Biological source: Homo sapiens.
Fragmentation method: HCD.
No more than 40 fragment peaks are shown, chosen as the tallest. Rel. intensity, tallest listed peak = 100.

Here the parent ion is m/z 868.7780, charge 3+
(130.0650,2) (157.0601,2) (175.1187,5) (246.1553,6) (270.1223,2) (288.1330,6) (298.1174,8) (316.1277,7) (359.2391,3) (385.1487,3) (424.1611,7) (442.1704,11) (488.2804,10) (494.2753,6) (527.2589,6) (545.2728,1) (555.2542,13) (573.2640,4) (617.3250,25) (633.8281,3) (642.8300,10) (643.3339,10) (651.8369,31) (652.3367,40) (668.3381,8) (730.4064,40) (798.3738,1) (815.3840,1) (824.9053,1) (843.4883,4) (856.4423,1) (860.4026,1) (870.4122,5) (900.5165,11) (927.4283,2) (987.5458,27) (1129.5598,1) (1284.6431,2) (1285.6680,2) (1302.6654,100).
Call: [Acetyl]-DGSLTGANLFRKEWSGLLEELAR
Match confidence: strong, 90%
Other possibilities: -
Monoisotopic mass: 2603.3344 Da; Mass error: -8.5 ppm; Share of listed intensity explained: 82%; Organism: Homo sapiens; Precursor neutral mass: 2603.312 Da
Fragment annotation: 175.1187 -> y(1); 246.1553 -> y(2); 359.2391 -> y(3); 488.2804 -> y(4); 617.3250 -> y(5); 730.4064 -> y(6); 843.4883 -> y(7); 900.5165 -> y(8); 987.5458 -> y(9); 494.2753 -> y(9)^2; 1302.6654 -> b(12); 651.8369 -> b(12)^2; 1284.6431 -> y(11)-H2O; 642.8300 -> b(12)-H2O^2; 643.3339 -> b(12)-NH3^2; 288.1330 -> internal EW-CO; 298.1174 -> internal EW-H2O; 316.1277 -> internal EW; 652.3367 -> b(12)^2 M+1